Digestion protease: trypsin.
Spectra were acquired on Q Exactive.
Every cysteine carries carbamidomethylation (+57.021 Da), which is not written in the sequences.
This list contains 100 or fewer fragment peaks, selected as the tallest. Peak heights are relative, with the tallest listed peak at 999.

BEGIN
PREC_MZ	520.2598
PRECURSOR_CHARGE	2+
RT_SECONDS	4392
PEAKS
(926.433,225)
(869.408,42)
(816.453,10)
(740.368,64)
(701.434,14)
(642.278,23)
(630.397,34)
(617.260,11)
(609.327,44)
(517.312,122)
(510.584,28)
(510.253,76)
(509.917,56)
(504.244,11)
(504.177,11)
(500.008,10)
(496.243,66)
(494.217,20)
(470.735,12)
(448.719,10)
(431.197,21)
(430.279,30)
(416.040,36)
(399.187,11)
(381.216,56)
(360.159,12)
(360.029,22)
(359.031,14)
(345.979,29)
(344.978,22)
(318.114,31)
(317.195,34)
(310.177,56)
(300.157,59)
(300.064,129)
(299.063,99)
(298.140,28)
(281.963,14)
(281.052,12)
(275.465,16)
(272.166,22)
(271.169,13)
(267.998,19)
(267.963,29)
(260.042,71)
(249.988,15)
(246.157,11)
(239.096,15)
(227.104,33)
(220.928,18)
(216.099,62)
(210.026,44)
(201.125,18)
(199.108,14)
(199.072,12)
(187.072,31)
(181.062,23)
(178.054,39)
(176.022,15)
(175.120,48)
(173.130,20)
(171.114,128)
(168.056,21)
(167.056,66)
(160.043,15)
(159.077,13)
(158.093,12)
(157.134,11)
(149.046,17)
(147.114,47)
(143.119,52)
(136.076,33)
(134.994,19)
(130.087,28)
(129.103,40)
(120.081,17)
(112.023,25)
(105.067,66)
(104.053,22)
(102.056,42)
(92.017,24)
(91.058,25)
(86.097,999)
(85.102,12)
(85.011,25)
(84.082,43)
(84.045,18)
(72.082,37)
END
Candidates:
* IGEMIDAYK | 0.99
PTMs: none | Monoisotopic mass: 1038.5056 Da | Error: -0.5 ppm | Share of listed intensity explained: 54% | Bonds covered: 8 of 8 | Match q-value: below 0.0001 | Order not fixed by the main ion series: none
Explained peaks:
84.045,immonium E-H2O
84.082,immonium K-NH3
86.097,immonium L/I
102.056,immonium E
104.053,immonium M
129.103,y1-H2O
130.087,y1-NH3
136.076,immonium Y
143.119,a2
147.114,y1
159.077,internal GE-CO
171.114,b2
187.072,internal GE
300.157,b3
310.177,y2
318.114,internal GEM
360.159,internal MID
381.216,y3
431.197,b4
496.243,y4
609.327,y5
740.368,y6
869.408,y7
926.433,y8